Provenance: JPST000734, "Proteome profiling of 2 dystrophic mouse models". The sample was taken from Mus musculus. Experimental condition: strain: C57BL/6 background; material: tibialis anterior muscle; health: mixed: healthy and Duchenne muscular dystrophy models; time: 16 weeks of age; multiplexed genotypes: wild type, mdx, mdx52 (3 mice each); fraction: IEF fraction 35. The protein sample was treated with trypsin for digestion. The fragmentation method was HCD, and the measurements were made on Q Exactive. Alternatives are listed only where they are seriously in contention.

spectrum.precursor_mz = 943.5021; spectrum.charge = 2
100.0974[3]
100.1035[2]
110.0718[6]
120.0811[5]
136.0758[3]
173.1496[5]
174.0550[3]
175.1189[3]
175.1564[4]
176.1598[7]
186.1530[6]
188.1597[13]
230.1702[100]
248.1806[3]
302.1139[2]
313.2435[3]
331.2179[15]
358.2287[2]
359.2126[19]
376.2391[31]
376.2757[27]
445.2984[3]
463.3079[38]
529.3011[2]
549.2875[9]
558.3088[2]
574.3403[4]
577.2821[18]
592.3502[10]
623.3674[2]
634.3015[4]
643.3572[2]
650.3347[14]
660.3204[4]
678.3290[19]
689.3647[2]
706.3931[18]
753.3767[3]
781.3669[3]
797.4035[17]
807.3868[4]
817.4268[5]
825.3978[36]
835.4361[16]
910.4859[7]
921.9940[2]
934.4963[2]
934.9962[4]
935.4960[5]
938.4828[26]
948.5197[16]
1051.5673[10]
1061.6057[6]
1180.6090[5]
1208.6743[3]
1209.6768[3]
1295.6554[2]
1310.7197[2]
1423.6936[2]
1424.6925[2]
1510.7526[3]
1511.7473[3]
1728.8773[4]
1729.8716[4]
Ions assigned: 376.2757 -> y1+, 463.3079 -> y2+, 592.3502 -> y3+, 706.3931 -> y4+, 835.4361 -> y5+, 948.5197 -> y6+, 1061.6057 -> y7+, 1208.6743 -> y8+, 359.2126 -> b1+, 577.2821 -> b2+, 678.3290 -> b3+, 825.3978 -> b4+, 938.4828 -> b5+, 1051.5673 -> b6+, 1180.6090 -> b7+, 1423.6936 -> b9+, 445.2984 -> y2-H2O+, 574.3403 -> y3-H2O+, 689.3647 -> y4-NH3+, 817.4268 -> y5-H2O+, 660.3204 -> b3-H2O+, 807.3868 -> b4-H2O+, 331.2179 -> a1+, 549.2875 -> a2+, 650.3347 -> a3+, 797.4035 -> a4+, 910.4859 -> a5+, 934.4963 -> parent-H2O++, 934.9962 -> parent-NH3++, 120.0811 -> Imm-F, 230.1702 -> intact tag, 935.4960 -> parent-NH3++ M+1, 1209.6768 -> y8+ M+1, 1424.6925 -> b9+ M+1
Candidate peptides: {"[TMT6plex]-EW[Dioxidation]TFIIENESK[TMT6plex]": "probable"}
Calculated mass: 1884.9875 Da
Precursor error: +1.1 ppm
Backbone bonds with an ion: 10 of 10
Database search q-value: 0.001
Protein match: EH domain-binding protein 1-like protein 1 (Ehbp1l1, Q99MS7)
Neutral mass: 1884.990 Da
Residues the ladder does not order: none